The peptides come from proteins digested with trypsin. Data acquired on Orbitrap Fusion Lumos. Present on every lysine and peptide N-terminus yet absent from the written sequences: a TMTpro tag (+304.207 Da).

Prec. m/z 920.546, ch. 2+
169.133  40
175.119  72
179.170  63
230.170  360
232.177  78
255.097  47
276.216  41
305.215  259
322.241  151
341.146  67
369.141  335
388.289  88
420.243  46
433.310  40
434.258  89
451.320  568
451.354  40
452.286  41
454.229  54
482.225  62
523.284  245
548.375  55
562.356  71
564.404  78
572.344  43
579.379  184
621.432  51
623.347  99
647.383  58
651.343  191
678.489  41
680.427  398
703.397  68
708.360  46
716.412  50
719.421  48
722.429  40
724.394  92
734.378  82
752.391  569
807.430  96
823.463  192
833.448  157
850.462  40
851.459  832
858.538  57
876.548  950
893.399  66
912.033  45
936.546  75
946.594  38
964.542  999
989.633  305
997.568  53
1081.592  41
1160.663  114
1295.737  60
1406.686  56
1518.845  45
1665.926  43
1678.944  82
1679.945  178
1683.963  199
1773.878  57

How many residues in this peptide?
10 residues.

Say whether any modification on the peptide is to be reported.
Yes, it carries dioxidation on W1.

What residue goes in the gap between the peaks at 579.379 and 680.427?
The gap comes to 101.048. The residue that fits is threonine (T), residue mass 101.048.

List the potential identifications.
W[+31.9898]QTVLPVTQK (high)

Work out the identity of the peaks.
305.215 tag ion; 433.310 y1-18; 451.320 y1; 523.284 b1; 562.356 y2-17; 579.379 y2; 623.347 a2; 651.343 b2; 680.427 y3; 724.394 a3; 734.378 b3-18; 752.391 b3; 823.463 a4; 833.448 b4-18; 851.459 b4; 858.538 y5-18; 876.548 y5; 912.033 p-17^2; 936.546 a5; 964.542 b5; 989.633 y6; 1160.663 b7

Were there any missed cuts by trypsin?
Missed cleavages: none.

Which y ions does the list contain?
y1, y2, y3, y5 and y6.

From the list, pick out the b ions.
b1, b2, b3, b4, b5 and b7.